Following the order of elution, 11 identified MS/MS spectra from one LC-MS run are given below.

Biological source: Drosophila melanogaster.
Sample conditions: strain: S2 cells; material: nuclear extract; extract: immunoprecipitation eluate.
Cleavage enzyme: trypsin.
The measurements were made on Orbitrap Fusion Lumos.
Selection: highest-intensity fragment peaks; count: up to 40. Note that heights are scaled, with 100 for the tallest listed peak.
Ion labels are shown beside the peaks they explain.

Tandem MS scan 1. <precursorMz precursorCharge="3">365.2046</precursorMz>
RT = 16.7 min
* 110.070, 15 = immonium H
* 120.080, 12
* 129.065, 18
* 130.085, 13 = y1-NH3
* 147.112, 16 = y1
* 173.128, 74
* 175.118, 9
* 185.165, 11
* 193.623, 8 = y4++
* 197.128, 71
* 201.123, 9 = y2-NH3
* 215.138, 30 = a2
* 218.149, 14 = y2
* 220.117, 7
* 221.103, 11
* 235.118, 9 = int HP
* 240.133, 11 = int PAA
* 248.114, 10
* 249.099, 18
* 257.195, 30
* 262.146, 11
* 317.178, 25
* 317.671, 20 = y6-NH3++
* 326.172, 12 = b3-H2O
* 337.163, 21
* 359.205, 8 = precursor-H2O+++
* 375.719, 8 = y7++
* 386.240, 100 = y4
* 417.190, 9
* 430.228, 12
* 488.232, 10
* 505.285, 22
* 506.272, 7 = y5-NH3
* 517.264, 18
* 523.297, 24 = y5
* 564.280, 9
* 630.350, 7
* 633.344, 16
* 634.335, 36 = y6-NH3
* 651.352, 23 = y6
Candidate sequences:
1. EITVQHPAAK [99%]
Modifications: none
Molecular formula: C48H80N14O15
Calculated monoisotopic mass: 1092.5928 Da
Cleavages seen: 6 of 9
Source protein: T-complex protein 1 subunit gamma (CCT3, P48605)
Location: 70-79
Species: Drosophila melanogaster
Precursor neutral mass: 1092.592 Da
Order taken from the database: E1-T3, P7-A8

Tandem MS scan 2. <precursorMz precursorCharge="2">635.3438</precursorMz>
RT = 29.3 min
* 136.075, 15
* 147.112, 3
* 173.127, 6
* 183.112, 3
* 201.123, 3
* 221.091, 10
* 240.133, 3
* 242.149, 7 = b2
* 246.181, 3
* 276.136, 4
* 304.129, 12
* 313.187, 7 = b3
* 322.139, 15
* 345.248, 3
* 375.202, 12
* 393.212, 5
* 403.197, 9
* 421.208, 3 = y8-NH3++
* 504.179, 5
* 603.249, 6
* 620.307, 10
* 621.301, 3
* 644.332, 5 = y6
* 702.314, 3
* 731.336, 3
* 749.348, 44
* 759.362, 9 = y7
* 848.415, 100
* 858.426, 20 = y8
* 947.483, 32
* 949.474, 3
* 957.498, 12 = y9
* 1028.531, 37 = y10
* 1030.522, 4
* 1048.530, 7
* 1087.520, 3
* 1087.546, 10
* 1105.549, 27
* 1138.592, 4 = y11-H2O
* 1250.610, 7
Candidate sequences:
1. IQAVVDSDAVPR [90%]
Modifications: none
Molecular formula: C54H92N16O19
Calculated monoisotopic mass: 1268.6725 Da
Cleavages seen: 5 of 11
Source protein: Importin subunit alpha (Pen, P52295)
Location: 275-286
Species: Drosophila melanogaster
Precursor neutral mass: 1268.673 Da
Order taken from the database: I1-Q2, S7-R12
Probable second peptide in the scan: YGTVVEC[Carbamidomethyl]DVVK (2+), giving y1 147.11, b2 221.09, y2 246.18, b3 322.14, y3 345.25, y5 620.31, y6 749.35, y7 848.42, y8 947.48, y9 1048.53, y10 1105.55

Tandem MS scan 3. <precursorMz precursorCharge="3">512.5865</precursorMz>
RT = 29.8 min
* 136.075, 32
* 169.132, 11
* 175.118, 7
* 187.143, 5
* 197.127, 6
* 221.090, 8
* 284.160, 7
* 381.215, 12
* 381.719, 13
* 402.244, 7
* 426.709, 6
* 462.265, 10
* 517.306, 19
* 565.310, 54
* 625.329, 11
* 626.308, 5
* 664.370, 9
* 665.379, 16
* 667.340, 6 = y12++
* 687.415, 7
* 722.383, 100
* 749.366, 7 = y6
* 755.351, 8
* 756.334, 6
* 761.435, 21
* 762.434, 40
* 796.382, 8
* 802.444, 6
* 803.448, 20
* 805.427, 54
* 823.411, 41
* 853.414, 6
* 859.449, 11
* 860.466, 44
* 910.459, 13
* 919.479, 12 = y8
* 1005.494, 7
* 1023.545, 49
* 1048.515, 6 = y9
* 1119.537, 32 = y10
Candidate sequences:
1. SDTIAEGLEEESKK [90%]
Modifications: none
Molecular formula: C63H106N16O28
Calculated monoisotopic mass: 1534.7362 Da
Cleavages seen: 5 of 13
Source protein: CTTNBP2 N-terminal-like protein (Naus, Q8SX68)
Location: 300-313
Species: Drosophila melanogaster
Precursor neutral mass: 1534.738 Da
Order taken from the database: S1-D2, T3-I4, G7-L8, E9-K14
Probable second peptide in the scan: LSTPYSISR (2+), giving y1 175.12, y4 462.27, y5 625.33, y6 722.38, y8 910.46

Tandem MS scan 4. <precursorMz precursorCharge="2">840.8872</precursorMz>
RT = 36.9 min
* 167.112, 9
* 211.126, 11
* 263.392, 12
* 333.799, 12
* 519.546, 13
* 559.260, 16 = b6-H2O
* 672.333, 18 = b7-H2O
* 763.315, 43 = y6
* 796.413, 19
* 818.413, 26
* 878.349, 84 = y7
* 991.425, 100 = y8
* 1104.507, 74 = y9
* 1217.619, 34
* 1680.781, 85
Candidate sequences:
1. GTGTM[Oxidation]LLLDC[Carbamidomethyl]GQQDR [90%]
Modifications: oxidation on M5 and carbamidomethylation on C10
Molecular formula: C66H113N21O26S2
Calculated monoisotopic mass: 1679.7607 Da
Cleavages seen: 4 of 14
Precursor neutral mass: 1679.760 Da
Order taken from the database: G1-L6, C10-R15

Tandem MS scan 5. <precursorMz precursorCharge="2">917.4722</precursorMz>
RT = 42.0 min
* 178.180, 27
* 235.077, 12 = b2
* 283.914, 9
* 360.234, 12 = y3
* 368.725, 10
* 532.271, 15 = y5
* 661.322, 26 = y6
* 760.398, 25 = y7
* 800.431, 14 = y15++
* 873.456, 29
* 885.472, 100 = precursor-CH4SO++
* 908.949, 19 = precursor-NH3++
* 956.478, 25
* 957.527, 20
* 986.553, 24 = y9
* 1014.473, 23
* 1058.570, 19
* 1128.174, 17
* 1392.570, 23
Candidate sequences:
1. SM[Oxidation]LDSGQLLIVEGDGRK [90%]
Modifications: oxidation on M2
Molecular formula: C76H132N22O28S
Calculated monoisotopic mass: 1832.9302 Da
Cleavages seen: 6 of 16
Source protein: Protein-L-isoaspartate(D-aspartate) O-methyltransferase (Pcmt, Q27869)
Location: 134-150
Species: Drosophila melanogaster
Precursor neutral mass: 1832.930 Da
Order taken from the database: S1-M2, L3-L8, G13-D14, G15-K17

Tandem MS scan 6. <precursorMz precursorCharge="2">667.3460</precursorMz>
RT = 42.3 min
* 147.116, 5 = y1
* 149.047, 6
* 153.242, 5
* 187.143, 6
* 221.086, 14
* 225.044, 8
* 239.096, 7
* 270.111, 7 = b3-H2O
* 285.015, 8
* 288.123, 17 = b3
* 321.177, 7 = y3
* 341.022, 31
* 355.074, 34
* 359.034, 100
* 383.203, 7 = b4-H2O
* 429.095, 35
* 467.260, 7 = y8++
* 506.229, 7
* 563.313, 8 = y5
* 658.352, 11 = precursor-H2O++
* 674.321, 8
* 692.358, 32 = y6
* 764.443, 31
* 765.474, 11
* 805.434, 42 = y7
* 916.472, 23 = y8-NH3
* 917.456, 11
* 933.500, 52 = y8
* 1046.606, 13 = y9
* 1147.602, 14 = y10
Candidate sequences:
1. ADTLQLELESSK [99%]
Modifications: none
Molecular formula: C56H96N14O23
Calculated monoisotopic mass: 1332.6773 Da
Cleavages seen: 8 of 11
Source protein: Dynactin subunit 1 (DCTN1-p150, P13496)
Location: 330-341
Species: Drosophila melanogaster
Precursor neutral mass: 1332.677 Da
Order taken from the database: A1-D2, L8-E9

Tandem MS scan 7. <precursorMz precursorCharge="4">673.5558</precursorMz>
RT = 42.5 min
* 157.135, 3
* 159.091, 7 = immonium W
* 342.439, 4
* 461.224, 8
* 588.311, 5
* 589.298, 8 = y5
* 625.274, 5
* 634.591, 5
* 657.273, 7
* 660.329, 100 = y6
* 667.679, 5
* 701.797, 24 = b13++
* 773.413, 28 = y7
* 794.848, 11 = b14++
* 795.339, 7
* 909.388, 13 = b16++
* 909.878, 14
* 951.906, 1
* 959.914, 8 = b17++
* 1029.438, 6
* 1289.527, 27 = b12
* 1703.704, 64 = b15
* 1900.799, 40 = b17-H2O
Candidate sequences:
1. GGNANEDHHEVELWDNTIAQNAEK [90%]
Modifications: none
Molecular formula: C112H167N35O43
Calculated monoisotopic mass: 2690.1957 Da
Cleavages seen: 8 of 23
Source protein: Protein lingerer (lig, Q86S05)
Location: 281-304
Species: Drosophila melanogaster
Precursor neutral mass: 2690.194 Da
Order taken from the database: G1-E12, Q20-K24

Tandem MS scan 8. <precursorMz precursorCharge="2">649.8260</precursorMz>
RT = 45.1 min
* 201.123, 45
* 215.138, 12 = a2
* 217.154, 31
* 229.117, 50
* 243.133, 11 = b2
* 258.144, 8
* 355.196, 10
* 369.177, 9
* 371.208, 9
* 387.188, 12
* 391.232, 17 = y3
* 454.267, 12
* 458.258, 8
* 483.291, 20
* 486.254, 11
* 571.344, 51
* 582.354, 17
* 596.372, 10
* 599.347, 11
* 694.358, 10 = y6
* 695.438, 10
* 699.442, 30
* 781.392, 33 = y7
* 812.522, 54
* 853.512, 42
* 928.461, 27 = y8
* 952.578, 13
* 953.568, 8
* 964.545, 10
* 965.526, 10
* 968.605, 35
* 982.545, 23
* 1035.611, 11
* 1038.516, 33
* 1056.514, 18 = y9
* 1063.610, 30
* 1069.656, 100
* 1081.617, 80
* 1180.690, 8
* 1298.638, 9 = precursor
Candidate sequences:
1. LEQFSGM[Oxidation]VPFK [99%]
Modifications: oxidation on M7
Molecular formula: C60H91N13O17S
Calculated monoisotopic mass: 1297.6377 Da
Cleavages seen: 5 of 10
Source protein: Muscleblind transcript variant 26 (mbl, I7B901)
Location: 178-188
Species: Drosophila melanogaster
Precursor neutral mass: 1297.637 Da
Order taken from the database: L1-E2, G6-V8, P9-K11

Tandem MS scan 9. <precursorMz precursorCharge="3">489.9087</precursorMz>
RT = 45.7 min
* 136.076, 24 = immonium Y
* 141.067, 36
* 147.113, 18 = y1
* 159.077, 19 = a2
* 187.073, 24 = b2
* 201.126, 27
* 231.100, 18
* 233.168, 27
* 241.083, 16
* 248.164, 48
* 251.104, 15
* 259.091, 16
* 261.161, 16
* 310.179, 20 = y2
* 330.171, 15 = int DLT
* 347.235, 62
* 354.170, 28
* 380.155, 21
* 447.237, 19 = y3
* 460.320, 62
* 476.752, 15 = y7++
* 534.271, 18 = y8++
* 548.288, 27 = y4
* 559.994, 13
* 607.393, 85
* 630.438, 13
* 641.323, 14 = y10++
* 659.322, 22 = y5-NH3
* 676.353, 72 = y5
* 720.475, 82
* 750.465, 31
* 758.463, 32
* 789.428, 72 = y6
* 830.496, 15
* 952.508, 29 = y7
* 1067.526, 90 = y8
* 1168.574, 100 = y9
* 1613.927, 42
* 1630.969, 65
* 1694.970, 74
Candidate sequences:
1. ADLTDYIQTHYK [99%]
Modifications: none
Molecular formula: C66H98N16O22
Calculated monoisotopic mass: 1466.7042 Da
Cleavages seen: 10 of 11
Source protein: Mitochondrial-processing peptidase subunit beta (UQCR-C1, Q9VFF0)
Location: 207-218
Species: Drosophila melanogaster
Precursor neutral mass: 1466.704 Da
Order taken from the database: A1-D2

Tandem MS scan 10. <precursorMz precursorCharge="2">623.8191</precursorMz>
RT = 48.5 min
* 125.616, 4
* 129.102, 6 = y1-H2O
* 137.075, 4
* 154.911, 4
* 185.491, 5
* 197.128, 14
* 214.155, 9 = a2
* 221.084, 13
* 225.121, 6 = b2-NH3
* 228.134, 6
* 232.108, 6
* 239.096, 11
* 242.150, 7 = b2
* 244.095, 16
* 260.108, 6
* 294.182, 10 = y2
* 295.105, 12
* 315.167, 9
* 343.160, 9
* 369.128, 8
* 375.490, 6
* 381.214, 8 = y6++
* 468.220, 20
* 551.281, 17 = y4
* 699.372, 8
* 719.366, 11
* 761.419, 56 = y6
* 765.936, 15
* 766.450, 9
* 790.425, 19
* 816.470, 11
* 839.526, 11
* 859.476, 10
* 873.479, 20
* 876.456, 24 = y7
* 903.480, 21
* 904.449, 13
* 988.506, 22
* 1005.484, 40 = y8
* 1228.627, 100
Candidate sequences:
1. QLEDPIQEFK [99%]
Modifications: none
Molecular formula: C56H87N13O19
Calculated monoisotopic mass: 1245.6241 Da
Cleavages seen: 5 of 9
Source protein: Endoplasmic reticulum protein 44, isoform A (ERp44, Q95TL8)
Location: 143-152
Species: Drosophila melanogaster
Precursor neutral mass: 1245.624 Da
Order taken from the database: Q1-L2, P5-I6, Q7-E8, F9-K10

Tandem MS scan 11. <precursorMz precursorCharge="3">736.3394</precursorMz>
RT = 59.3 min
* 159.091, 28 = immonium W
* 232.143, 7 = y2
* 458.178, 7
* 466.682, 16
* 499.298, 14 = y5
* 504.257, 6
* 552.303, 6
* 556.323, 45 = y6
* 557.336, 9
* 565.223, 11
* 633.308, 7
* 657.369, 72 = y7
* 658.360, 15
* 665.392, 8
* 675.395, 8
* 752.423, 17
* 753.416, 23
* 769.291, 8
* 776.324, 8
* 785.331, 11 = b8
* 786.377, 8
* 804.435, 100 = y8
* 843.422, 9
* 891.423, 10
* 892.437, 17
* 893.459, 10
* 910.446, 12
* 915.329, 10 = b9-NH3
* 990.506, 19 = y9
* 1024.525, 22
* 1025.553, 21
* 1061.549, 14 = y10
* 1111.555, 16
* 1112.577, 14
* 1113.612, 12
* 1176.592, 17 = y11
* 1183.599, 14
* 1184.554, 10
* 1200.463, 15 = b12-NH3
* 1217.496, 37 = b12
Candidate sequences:
1. M[Oxidation]PTNNGPGM[Oxidation]VDAWFTGPGLGR [90%]
Modifications: oxidation on M1 and oxidation on M9
Molecular formula: C95H143N27O30S2
Calculated monoisotopic mass: 2205.9936 Da
Cleavages seen: 9 of 20
Source protein: Protein ref(2)P (ref(2)P, P14199)
Location: 168-188
Species: Drosophila melanogaster
Precursor neutral mass: 2205.996 Da
Order taken from the database: M1-G8, M9-V10, P17-L19, G20-R21